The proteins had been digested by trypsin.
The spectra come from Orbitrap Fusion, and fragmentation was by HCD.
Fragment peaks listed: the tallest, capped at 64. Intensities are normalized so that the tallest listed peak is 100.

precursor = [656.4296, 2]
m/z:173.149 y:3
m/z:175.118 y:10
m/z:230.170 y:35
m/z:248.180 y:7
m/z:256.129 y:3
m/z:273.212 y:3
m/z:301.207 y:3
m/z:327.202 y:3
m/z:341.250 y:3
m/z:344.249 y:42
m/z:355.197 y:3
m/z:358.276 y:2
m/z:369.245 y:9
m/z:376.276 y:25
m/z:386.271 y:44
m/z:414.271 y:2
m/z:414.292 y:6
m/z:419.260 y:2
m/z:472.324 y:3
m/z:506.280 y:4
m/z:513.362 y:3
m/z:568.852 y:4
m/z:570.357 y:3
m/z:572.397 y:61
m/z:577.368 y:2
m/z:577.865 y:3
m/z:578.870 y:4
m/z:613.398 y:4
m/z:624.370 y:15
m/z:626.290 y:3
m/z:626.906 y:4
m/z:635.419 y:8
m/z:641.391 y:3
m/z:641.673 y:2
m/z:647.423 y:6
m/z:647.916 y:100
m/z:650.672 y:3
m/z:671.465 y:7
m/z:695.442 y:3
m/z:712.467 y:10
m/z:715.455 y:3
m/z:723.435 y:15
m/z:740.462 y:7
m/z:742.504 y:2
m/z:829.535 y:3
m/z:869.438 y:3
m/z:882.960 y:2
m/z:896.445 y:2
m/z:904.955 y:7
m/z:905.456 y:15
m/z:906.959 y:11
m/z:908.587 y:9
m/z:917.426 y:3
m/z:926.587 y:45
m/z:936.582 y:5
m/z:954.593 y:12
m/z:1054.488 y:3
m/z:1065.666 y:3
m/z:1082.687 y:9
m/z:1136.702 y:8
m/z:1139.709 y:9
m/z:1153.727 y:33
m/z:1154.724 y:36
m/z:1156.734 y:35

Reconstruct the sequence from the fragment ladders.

The 2+ precursor ion, m/z 656.4296, has neutral mass 1310.845 Da.

y ladder, read from the C-terminal end, beginning with water plus a proton (19.018):
y1 376.276: +357.258 = K(+229.16)
y3 572.397: +196.121 = tentatively P + V, order unknown
y4 671.465: +99.068 = V
y5 742.504: +71.039 = A
y6 829.535: +87.031 = S
y7 926.587: +97.052 = P
From the final y ion to the whole peptide (MH+): 385.26 = R with the terminal +229.16

The b ions, taken from the N-terminus, build up from a proton (1.007):
b1 386.271: +385.264 = R with the terminal +229.16
b3 570.357: +184.086 = tentatively P + S, order unknown
b4 641.391: +71.034 = A
b5 740.462: +99.071 = V
b7 936.582: +196.120 = tentatively P + V, order unknown
From the final b ion to the full peptide (MH+, water subtracted): 357.26 = K(+229.16)

The steps fix [TMT6plex]-RPSAV<gap 196.120>K[TMT6plex], where a mass stands for residues that they leave open.

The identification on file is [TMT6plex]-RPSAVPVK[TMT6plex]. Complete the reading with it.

- PV: calculated 196.121, observed 196.120
Whole peptide: calculated 1310.844 Da, measured 1310.845.

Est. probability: 99%
Annotated peaks: [(376.276, "y1"), (572.397, "y3"), (671.465, "y4"), (742.504, "y5"), (829.535, "y6"), (926.587, "y7"), (386.271, "b1"), (570.357, "b3"), (641.391, "b4"), (740.462, "b5"), (419.260, "b6^2"), (936.582, "b7"), (624.370, "b4-NH3"), (723.435, "b5-NH3"), (358.276, "a1"), (613.398, "a4"), (712.467, "a5"), (908.587, "a7"), (647.423, "precursor-H2O^2"), (647.916, "precursor-NH3^2"), (256.129, "int PSA"), (355.197, "int PSAV"), (230.170, "whole tag")]